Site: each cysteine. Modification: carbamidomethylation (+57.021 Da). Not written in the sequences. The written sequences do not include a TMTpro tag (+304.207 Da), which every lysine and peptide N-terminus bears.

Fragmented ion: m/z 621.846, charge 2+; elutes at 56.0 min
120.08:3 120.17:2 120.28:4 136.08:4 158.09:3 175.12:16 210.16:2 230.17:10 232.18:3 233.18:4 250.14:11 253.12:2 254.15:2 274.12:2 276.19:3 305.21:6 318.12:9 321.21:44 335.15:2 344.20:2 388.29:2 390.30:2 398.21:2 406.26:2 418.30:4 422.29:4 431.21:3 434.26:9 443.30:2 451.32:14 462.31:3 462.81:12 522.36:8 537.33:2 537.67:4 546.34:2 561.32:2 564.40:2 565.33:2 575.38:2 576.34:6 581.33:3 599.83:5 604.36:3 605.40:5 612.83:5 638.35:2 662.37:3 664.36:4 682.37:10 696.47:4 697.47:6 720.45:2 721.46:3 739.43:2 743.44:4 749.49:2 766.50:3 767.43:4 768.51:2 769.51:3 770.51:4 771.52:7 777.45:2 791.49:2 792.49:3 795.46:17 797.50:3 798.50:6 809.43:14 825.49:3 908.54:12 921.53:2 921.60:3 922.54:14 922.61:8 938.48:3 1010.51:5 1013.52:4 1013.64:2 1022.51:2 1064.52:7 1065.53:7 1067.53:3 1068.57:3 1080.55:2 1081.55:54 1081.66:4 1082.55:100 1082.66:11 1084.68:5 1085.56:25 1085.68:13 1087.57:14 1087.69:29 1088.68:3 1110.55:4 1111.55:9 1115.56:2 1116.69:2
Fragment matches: 175.12 (y1 +R) | 335.15 (y2 +C) | 561.32 (y4 +LL) | 662.37 (y5 +T) | 809.43 (y6 +F) | 434.26 (b1 +E) | 581.33 (b2 +F) | 682.37 (b3 +T) | 795.46 (b4 +L) | 908.54 (b5 +L) | 1068.57 (b6 +C) | 158.09 (y1-NH3) | 318.12 (y2-NH3) | 431.21 (y3-NH3) | 664.36 (b3-H2O) | 777.45 (b4-H2O) | 406.26 (a1) | 612.83 (p-H2O^2+) | 120.08 (Imm-F) | 305.21 (tag ion)
Plausible peptides:
1) EFTLLCR, probability 99%
Calculated mass: 1241.6763 Da; Explained intensity: 18%; Cleavages seen: 6 of 6; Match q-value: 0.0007; Protein match: Importin-13 (Ipo13, Q8K0C1); Protein's organism: Mus musculus; Measured neutral mass: 1241.677 Da; Order not shown by the fragments: none

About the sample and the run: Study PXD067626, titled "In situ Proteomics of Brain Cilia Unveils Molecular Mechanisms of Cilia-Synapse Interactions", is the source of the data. Species: Mus musculus. Conditions of this sample: extract: streptavidin-enriched biotinylated proteins; fraction: fraction 7. The protease here was trypsin. The spectra were recorded with HCD fragmentation.